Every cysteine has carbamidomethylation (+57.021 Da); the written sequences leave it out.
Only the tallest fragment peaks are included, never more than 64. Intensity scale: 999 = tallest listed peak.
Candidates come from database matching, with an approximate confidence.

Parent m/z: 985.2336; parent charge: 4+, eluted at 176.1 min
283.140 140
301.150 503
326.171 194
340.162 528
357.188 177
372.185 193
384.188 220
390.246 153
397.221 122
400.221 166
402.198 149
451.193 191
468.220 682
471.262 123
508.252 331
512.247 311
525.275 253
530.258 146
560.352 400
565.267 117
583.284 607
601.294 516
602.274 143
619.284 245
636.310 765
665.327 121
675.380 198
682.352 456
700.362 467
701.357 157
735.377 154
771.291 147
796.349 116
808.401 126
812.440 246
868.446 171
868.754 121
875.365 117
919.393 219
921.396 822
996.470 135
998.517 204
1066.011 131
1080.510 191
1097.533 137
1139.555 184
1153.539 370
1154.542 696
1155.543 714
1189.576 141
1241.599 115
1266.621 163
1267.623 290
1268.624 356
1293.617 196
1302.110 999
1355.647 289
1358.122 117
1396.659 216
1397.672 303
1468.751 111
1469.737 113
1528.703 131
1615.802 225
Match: SAAATQAVPAPNQQPEVFCNQIFINNEWHDAVSRK
Confidence in the match: 0.99
Modified residues: only the fixed ones; Chemical formula: C172H261N51O54S; Calculated monoisotopic mass: 3936.8966 Da; Share of listed intensity explained: 51%; Taxon: Homo sapiens; Precursor neutral mass: 3936.905 Da; Order not shown by the fragments: S1-A4, P9-A10, P11-V17, C19-I22, F23-I24, N26-E27, A31-V32, S33-K35
Peak assignments: {"390.246": "y3", "560.352": "y5", "675.380": "y6", "812.440": "y7", "998.517": "y8", "1241.599": "y10", "1355.647": "y11", "1615.802": "y13", "808.401": "y13++", "1066.011": "y17++", "1139.555": "y18++", "301.150": "b4", "402.198": "b5", "530.258": "b6", "601.294": "b7", "700.362": "b8", "868.446": "b10", "1293.617": "y21-NH3++", "283.140": "b4-H2O", "384.188": "b5-H2O", "512.247": "b6-H2O", "583.284": "b7-H2O", "682.352": "b8-H2O", "326.171": "int. PEV", "340.162": "int. PNQ", "372.185": "int. AATQ", "400.221": "int. TQAV", "468.220": "int. PNQQ", "508.252": "int. PAPNQ", "636.310": "int. PAPNQQ"}

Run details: Species of origin: Homo sapiens. Sample details: material: cell line; strain: OVSAHO. Fragmentation by HCD.